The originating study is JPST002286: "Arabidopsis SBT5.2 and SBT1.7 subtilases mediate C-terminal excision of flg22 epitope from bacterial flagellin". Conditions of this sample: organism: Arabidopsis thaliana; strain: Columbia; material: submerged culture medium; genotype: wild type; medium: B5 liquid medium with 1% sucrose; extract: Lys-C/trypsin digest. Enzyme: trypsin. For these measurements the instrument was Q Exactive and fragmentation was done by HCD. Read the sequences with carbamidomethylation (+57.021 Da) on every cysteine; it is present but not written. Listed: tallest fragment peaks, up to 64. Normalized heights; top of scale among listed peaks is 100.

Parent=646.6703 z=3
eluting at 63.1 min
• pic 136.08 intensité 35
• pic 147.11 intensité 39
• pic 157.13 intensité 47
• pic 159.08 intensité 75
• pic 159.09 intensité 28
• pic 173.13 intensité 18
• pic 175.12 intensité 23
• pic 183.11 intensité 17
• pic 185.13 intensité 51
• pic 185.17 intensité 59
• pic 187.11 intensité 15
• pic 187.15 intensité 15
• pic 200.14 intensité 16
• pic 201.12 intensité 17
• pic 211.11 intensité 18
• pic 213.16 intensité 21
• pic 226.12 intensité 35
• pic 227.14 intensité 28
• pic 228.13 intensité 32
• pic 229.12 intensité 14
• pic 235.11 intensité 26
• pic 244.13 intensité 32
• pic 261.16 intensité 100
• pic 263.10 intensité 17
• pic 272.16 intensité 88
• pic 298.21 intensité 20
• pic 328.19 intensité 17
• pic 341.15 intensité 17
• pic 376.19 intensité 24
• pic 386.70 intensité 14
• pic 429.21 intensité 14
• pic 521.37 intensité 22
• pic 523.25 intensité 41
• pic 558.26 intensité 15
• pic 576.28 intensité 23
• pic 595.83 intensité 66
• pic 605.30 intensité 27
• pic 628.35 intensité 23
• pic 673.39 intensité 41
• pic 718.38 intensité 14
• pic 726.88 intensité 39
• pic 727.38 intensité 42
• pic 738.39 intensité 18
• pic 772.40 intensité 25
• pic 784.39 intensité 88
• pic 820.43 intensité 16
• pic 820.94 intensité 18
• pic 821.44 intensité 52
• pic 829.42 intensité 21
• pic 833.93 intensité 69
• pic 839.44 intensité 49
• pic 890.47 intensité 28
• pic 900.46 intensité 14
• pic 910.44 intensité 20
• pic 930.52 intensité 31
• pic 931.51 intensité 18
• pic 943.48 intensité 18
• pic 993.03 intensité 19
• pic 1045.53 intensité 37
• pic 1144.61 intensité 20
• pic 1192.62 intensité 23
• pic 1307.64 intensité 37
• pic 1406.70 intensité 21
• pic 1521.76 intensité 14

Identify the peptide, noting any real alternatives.
SALVDFDLRTPTVFDNK
ID confidence: 99%

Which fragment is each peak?
- 147.11: y1
- 157.13: internal AL-CO
- 159.08: b2
- 173.13: internal TV-CO
- 183.11: internal TV-H2O
- 185.13: internal AL
- 185.17: internal LV-CO
- 201.12: internal TV
- 213.16: internal LV
- 229.12: internal DL
- 235.11: internal DF-CO
- 244.13: y2-NH3
- 261.16: y2
- 263.10: internal DF
- 272.16: b3
- 328.19: internal LVD
- 376.19: y3
- 523.25: y4
- 595.83: y10++
- 605.30: y5-NH3
- 718.38: y12-NH3++
- 726.88: y12++
- 727.38: y12++ 13C
- 784.39: y13++
- 820.43: y7
- 833.93: y14++
- 890.47: y15++
Probably co-isolated: VQWMHIDMAGPVWNEK (3+, m/z 647.64): b2 228.13, y4 576.28, y6 772.40, y7 829.42, y8 900.46